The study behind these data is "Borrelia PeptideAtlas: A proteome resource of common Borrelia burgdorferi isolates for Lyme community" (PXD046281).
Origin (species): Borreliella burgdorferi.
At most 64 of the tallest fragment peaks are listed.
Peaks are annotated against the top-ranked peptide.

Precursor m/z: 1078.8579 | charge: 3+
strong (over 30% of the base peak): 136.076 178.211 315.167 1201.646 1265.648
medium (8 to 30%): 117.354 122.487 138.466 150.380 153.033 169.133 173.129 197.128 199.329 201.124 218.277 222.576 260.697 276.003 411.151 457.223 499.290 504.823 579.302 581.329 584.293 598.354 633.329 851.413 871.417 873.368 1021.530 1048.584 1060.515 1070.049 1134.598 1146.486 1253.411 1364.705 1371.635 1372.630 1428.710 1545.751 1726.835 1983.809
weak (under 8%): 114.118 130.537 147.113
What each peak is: none made
Putative peptide: not identified
Observed mass: 3233.552 Da